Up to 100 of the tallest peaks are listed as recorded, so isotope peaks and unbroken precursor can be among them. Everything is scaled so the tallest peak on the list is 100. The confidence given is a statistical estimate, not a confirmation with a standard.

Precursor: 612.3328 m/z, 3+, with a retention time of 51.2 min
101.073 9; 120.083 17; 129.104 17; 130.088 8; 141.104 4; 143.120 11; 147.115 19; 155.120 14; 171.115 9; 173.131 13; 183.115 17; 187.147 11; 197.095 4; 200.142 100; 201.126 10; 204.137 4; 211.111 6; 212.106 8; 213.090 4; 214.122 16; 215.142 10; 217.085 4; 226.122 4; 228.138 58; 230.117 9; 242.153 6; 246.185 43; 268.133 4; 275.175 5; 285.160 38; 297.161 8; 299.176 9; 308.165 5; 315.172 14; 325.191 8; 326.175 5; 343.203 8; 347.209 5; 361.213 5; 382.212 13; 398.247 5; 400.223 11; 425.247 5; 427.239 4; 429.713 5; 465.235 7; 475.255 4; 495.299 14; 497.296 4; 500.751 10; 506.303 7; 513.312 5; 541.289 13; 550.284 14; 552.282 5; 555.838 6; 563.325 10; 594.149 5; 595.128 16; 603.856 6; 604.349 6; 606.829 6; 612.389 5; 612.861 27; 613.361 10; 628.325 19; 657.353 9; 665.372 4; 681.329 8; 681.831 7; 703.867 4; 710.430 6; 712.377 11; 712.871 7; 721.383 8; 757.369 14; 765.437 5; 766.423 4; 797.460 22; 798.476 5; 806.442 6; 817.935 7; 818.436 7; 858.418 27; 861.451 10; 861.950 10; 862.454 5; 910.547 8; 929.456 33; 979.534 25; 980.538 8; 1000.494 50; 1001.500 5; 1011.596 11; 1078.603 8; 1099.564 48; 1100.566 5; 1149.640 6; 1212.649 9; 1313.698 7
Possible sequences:
1. LSGDEALAVADKVYQAGK 90%
Precursor mass error: +16.0 ppm
Matched intensity: 16%
From protein: tRNA modification GTPase MnmE (mnmE, A0A5F0MXY8)
Species: Carnobacterium divergens
Observed mass: 1833.977 Da
Order not shown by the fragments: G3-L7, A10-K12, V13-Q15
Annotated peaks: y1 at 147.115 | y2 at 204.137 | y3 at 275.175 | y6 at 665.372 | y9 at 979.534 | y10 at 1078.603 | y11 at 1149.640 | y16²⁺ at 817.935 | y17²⁺ at 861.451 | b2 at 201.126 | y1-H2O at 129.104 | y1-NH3 at 130.088 | b2-H2O at 183.115 | a2 at 173.131 | Imm-Q at 101.073 | y16²⁺ M+1 at 818.436 | y17²⁺ M+1 at 861.950 | y17²⁺ M+2 at 862.454 | y9 M+1 at 980.538

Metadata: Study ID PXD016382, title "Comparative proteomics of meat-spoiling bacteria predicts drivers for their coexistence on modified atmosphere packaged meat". The sample: material: bacterial cells; medium: meat simulation medium; time: exponential growth phase. The sample was digested using trypsin. Acquisition details: instrument Q Exactive HF-X, fragmentation HCD.